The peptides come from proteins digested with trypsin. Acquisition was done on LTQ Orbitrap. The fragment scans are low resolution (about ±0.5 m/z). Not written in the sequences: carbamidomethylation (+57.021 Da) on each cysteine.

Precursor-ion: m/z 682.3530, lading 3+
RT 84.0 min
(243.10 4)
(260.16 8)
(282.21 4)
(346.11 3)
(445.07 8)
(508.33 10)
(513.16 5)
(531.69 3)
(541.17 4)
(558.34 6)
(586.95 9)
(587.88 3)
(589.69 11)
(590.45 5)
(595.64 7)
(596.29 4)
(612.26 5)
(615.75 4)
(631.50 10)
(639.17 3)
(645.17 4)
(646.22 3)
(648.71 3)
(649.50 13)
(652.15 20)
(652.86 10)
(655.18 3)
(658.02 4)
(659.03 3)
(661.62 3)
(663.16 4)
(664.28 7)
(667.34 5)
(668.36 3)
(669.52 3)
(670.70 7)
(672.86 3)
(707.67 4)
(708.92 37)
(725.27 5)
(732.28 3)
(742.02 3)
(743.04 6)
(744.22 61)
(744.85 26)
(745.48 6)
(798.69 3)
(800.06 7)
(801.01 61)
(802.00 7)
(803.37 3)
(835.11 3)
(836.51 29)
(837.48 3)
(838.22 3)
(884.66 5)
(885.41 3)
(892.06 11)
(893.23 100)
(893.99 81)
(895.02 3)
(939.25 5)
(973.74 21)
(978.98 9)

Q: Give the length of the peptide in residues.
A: The peptide has 18 residues.

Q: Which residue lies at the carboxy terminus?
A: Arginine [R].

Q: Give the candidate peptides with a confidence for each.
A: VCNALALLQCVASHPETR(+6.02) (99%)

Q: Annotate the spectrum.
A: b2 (260.16), y2 (282.21), b4 (445.07), y4 (508.33), b5 (558.34), y10-H2O(2+) (586.95), y17(3+) (649.50), y11(2+) (652.15), y12(2+) (708.92), y6 (732.28), y13(2+) (744.22), y14(2+) (801.01), y7 (803.37), y15(2+) (836.51), y16(2+) (893.23), y17(2+) (973.74)

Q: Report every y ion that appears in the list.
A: y2, y4, y6, y7, y11, y12, y13, y14, y15, y16 and y17.